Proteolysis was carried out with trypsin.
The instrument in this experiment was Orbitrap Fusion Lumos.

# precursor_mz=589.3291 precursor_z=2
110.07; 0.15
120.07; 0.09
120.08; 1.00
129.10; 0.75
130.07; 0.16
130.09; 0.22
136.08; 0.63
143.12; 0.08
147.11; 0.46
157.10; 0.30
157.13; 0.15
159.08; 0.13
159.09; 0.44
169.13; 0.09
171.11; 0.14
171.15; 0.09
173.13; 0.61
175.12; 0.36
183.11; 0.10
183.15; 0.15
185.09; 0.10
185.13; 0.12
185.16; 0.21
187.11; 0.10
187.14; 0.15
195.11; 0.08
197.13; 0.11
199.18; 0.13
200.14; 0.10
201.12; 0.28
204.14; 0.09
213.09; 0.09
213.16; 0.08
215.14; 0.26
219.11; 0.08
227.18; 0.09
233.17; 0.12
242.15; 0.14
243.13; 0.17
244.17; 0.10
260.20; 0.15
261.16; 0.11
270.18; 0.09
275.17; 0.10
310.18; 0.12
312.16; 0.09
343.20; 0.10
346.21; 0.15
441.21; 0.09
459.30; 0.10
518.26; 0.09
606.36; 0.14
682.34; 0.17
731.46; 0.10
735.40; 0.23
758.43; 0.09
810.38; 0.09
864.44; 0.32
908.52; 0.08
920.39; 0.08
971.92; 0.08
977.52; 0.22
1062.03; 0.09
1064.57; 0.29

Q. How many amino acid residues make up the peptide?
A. It has 11 residues.

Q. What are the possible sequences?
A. LSLEEFIAGAK
Reliability: firm, 99%

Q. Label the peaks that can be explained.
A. 120.08 [imm F]; 129.10 [y1-H2O]; 130.09 [y1-NH3]; 147.11 [y1]; 173.13 [a2]; 183.11 [b2-H2O]; 200.14 [y2-H2O]; 201.12 [b2]; 242.15 [int IAG]; 275.17 [y3]; 346.21 [y4]; 459.30 [y5]; 606.36 [y6]; 735.40 [y7]; 864.44 [y8]; 977.52 [y9]; 1064.57 [y10]

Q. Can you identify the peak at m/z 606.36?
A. The peak at m/z 606.36 comes from y6, that is, the last 6 residues (FIAGAK), charge 1+.